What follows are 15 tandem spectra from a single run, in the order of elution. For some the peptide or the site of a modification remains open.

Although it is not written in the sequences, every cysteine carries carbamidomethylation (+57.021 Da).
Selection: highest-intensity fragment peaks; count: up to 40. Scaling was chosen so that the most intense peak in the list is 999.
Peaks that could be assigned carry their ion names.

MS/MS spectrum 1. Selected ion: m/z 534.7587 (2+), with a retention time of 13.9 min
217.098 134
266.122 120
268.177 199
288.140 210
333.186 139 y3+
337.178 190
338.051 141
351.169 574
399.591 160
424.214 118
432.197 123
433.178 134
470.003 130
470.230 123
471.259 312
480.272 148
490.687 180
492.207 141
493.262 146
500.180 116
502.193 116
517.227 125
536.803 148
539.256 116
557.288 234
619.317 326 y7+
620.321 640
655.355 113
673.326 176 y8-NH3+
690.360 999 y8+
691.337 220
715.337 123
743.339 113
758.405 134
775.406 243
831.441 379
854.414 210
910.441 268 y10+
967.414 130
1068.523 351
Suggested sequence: TGGYAGASASAR
Est. probability: 0.90
Other possibilities: none close
Mods: none; Precursor error: +3.0 ppm; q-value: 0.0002; Protein: Articulin (CCNA_00711, A0A0H3C5D9); Location: 325-336; Species: Caulobacter vibrioides; Observed mass: 1067.503 Da

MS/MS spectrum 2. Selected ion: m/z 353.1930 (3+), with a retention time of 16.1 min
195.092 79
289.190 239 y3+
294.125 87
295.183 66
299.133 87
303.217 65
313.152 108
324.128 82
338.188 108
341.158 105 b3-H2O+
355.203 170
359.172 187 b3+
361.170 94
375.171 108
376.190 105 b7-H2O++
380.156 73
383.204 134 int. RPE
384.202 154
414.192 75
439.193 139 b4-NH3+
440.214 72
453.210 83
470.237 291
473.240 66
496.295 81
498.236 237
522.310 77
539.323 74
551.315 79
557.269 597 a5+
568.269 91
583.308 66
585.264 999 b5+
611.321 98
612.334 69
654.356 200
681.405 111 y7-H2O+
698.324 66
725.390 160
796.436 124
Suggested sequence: SDRPELAAAK
Est. probability: 0.90
Other possibilities: none close
Mods: none; Precursor error: +0.8 ppm; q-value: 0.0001; Protein: Electron transfer flavoprotein subunit alpha (CCNA_00763, A0A0H3C7R1); Location: 184-193; Species: Caulobacter vibrioides; Observed mass: 1056.557 Da

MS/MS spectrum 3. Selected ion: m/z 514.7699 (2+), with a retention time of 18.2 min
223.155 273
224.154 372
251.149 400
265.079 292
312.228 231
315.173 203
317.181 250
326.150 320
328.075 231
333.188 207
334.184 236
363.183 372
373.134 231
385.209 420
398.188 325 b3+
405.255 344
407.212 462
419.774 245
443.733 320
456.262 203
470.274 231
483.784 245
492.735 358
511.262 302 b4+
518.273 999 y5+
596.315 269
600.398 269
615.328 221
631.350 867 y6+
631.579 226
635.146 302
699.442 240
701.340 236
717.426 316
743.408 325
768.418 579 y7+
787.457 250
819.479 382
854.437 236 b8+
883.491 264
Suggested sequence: M(+15.99)IHLGANTR
Est. probability: 0.90
Other possibilities: none close
Mods: oxidation on M1; Precursor error: +1.9 ppm; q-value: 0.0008; Protein: ABC transporter-associated protein SufB (sufB, A0A0H3C9H3); Location: 355-363; Species: Caulobacter vibrioides; Observed mass: 1027.525 Da

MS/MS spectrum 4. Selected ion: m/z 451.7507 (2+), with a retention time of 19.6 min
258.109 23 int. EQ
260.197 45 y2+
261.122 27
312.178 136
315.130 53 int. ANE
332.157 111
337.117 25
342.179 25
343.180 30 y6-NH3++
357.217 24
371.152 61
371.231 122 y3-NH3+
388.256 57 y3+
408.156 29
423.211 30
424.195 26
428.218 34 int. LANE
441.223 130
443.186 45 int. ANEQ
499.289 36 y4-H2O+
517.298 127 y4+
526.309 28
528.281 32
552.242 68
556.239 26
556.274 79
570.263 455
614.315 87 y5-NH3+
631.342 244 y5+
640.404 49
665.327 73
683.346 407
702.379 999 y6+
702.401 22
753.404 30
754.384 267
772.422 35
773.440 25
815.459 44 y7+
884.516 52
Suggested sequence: SLANEQLK
Est. probability: 0.99
Other possibilities: none close
Mods: none; Precursor error: -0.1 ppm; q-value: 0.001; Protein: D-alanyl-D-alanine serine-type carboxypeptidase CrbA (crbA, A0A0H3C8K5); Location: 389-396; Species: Caulobacter vibrioides; Observed mass: 901.487 Da
Probably mixed in: FAIEEHR [z=2] - 312.178 is y2+; 441.223 is y3+; 570.263 is y4+; 683.346 is y5+; 754.384 is y6+

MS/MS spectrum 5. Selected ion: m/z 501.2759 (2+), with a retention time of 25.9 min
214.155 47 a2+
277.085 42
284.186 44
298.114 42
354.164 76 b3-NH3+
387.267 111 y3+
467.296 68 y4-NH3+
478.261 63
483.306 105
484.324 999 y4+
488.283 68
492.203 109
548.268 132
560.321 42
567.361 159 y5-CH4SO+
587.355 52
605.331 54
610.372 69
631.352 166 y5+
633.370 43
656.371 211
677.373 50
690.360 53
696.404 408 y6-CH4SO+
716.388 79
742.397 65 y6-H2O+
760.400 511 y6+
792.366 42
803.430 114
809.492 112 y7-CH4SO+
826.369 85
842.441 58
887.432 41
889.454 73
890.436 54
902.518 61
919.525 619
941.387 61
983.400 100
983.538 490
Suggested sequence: QLEM(+15.99)PVIR
Est. probability: 0.99
Other possibilities: none close
Mods: oxidation on M4; Precursor error: -0.3 ppm; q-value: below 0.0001; Protein: NADH-quinone oxidoreductase chain E (nuoE, A0A0H3C808); Location: 65-72; Species: Caulobacter vibrioides; Observed mass: 1000.537 Da

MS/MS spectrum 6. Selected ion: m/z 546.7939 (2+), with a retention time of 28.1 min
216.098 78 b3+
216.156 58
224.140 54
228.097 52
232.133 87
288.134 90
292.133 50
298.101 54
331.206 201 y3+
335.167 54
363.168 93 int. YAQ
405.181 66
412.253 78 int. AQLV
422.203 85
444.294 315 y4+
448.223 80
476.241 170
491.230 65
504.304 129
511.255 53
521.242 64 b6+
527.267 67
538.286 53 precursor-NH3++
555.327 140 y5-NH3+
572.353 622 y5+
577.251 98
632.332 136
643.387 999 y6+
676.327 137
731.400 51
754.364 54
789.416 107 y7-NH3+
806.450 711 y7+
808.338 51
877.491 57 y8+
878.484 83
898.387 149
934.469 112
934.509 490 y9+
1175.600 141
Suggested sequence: SAGAYAQLVGR
Est. probability: 0.99
Other possibilities: none close
Mods: none; Precursor error: +0.8 ppm; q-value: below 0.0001; Protein: Large ribosomal subunit protein uL2 (rplB, B8H4D7); Location: 157-167; Species: Caulobacter vibrioides; Observed mass: 1091.573 Da

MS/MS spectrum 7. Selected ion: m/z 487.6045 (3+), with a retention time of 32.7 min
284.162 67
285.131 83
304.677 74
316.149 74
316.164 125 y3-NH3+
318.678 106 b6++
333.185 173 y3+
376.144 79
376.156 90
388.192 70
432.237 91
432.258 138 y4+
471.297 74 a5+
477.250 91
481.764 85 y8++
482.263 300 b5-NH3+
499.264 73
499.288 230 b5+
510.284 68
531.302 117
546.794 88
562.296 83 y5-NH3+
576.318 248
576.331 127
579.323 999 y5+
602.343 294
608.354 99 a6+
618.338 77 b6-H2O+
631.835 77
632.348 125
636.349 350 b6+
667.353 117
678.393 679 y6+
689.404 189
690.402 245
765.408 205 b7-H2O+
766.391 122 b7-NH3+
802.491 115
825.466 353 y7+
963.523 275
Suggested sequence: KAGIEHFVFVTGR
Est. probability: 0.99
Other possibilities: none close
Mods: none; Precursor error: -1.3 ppm; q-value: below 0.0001; Protein: UTP--glucose-1-phosphate uridylyltransferase (CCNA_03752, A0A0H3CCD6); Location: 54-66; Species: Caulobacter vibrioides; Observed mass: 1459.792 Da

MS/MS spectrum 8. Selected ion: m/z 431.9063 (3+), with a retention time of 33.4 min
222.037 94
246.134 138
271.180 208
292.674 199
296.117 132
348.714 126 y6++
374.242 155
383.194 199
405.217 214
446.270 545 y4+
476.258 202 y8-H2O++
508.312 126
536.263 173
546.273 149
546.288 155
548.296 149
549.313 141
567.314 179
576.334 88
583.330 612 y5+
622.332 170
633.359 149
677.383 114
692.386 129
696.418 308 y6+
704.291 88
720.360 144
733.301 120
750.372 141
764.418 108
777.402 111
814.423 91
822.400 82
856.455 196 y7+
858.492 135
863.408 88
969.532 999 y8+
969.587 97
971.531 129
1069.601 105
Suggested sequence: GAPVICIHGLTR
Est. probability: 0.90
Other possibilities: none close
Mods: only the fixed ones; Precursor error: -4.1 ppm; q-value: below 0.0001; Protein: 2-hydroxy-6-oxo-6-phenylhexa-2,4-dienoate hydrolase (CCNA_03749, A0A0H3CDX7); Location: 30-41; Species: Caulobacter vibrioides; Observed mass: 1292.697 Da

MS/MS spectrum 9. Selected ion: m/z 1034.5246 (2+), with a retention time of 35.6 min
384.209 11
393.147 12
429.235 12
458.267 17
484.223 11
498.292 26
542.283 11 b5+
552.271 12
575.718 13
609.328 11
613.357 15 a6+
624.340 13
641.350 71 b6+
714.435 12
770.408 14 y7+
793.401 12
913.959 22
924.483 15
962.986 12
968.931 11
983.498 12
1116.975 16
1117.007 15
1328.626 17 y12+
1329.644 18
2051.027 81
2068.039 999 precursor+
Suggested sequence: ELLEGVVSPENMPTGDRPK
Est. probability: 0.60
Other possibilities: none close
Observed mass: 2067.035 Da

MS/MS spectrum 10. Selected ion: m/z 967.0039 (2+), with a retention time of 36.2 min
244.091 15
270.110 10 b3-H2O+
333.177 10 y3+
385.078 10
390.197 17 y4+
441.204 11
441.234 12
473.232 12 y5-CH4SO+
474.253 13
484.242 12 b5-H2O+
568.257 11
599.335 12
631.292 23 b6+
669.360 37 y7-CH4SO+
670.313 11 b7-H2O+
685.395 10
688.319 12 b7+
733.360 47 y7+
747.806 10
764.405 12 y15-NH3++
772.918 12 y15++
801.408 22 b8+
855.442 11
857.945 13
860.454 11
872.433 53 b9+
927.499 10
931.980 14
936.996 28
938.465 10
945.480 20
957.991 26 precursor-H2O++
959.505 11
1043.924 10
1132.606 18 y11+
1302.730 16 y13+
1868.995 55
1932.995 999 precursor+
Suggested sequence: ADTTLEGLASLKPVM(+15.99)GEGK
Est. probability: 0.90
Other possibilities: none close
Mods: oxidation on M15; Precursor error: +3.0 ppm; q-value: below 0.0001; Protein: acetyl-CoA C-acyltransferase (CCNA_03575, A0A0H3CFB3); Location: 224-242; Species: Caulobacter vibrioides; Observed mass: 1931.993 Da

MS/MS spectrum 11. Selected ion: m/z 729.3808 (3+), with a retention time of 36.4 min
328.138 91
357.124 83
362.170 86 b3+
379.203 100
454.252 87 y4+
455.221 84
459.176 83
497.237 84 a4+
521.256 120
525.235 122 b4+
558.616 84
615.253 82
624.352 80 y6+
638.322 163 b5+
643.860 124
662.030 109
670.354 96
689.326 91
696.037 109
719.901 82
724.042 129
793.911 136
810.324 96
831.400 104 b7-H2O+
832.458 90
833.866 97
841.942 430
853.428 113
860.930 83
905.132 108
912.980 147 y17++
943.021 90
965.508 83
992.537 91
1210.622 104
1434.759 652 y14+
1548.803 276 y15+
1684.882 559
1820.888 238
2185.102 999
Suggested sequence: TPYYINPAGFTIHSAVHAAR
Est. probability: 0.90
Other possibilities: none close
Mods: none; Precursor error: +6.3 ppm; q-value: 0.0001; Protein: Putative aldolase class 2 protein CC_1201 (CC_1201, Q9A8Z4); Location: 87-106; Species: Caulobacter vibrioides; Observed mass: 2185.121 Da

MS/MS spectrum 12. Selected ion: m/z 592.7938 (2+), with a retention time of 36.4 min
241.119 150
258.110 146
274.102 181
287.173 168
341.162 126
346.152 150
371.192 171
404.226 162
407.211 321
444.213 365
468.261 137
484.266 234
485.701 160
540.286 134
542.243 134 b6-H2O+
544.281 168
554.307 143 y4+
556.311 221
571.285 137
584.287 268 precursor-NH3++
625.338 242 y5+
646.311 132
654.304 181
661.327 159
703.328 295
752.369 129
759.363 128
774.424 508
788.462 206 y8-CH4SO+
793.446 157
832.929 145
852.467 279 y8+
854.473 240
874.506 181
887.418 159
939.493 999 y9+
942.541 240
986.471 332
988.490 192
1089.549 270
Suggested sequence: NMSGGIAFLM(+15.99)K
Est. probability: 0.90
Other possibilities: none close
Mods: oxidation on M10; Precursor error: +0.1 ppm; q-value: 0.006; Protein: Dihydrolipoyl dehydrogenase (CCNA_01805, A0A0H3C955); Location: 93-103; Species: Caulobacter vibrioides; Observed mass: 1183.573 Da

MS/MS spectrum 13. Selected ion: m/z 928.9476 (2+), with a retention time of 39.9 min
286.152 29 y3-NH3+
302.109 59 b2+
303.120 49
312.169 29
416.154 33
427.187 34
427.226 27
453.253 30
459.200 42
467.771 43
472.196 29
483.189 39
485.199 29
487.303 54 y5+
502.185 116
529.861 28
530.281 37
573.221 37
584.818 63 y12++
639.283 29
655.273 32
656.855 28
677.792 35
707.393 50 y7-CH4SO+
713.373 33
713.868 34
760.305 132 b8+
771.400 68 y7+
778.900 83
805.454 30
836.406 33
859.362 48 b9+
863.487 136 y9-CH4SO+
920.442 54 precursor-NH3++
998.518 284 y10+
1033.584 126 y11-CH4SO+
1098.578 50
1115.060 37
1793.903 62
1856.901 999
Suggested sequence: WDMGGAAAVAGVM(+15.99)HALAGR
Est. probability: 0.90
Other possibilities: none close
Mods: oxidation on M13; Precursor error: -0.8 ppm; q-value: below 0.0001; Protein: Probable cytosol aminopeptidase (pepA, Q9A7M9); Location: 280-298; Species: Caulobacter vibrioides; Observed mass: 1855.881 Da

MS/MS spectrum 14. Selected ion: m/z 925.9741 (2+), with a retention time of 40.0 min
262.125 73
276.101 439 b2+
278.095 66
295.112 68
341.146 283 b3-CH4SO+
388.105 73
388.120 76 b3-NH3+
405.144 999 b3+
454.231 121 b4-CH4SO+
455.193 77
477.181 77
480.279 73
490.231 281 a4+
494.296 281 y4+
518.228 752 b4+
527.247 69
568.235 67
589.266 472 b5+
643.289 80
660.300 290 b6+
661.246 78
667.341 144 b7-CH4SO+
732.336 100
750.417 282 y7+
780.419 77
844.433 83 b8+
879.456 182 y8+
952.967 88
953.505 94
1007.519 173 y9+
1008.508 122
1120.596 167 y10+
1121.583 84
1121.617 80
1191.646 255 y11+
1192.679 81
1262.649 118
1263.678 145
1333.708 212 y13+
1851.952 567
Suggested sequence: M(+15.99)QEIAAAIQEGAQAYLK
Est. probability: 0.99
Other possibilities: none close
Mods: oxidation on M1; Precursor error: +5.0 ppm; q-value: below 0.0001; Protein: K(+)-insensitive pyrophosphate-energized proton pump (hppA, Q9A8J0); Location: 36-52; Species: Caulobacter vibrioides; Observed mass: 1849.934 Da

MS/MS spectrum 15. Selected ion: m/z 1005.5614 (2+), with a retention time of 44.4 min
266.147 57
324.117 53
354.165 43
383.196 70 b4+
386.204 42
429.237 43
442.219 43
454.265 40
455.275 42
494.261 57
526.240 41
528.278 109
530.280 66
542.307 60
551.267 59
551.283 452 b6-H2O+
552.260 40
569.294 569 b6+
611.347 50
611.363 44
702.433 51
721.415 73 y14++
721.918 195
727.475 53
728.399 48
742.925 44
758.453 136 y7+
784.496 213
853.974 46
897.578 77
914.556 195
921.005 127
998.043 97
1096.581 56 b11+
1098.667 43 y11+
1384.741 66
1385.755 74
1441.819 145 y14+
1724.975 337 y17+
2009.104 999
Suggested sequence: GLDPSVPVM(+15.99)AIGVGSNLLVR
Est. probability: 0.90
Other possibilities: none close
Mods: oxidation on M9; Precursor error: +5.1 ppm; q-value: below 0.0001; Protein: UDP-N-acetylenolpyruvoylglucosamine reductase (murB, B8H085); Location: 50-69; Species: Caulobacter vibrioides; Observed mass: 2009.108 Da

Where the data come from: The sample was prepared from Caulobacter vibrioides NA1000. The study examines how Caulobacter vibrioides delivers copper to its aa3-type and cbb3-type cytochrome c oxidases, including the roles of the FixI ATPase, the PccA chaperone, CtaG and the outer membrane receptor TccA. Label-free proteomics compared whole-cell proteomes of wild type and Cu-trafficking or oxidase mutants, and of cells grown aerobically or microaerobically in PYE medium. Recorded for this sample: strain: NA1000; material: whole cells. Digestion of the proteins employed trypsin. Instrument of acquisition: timsTOF Pro.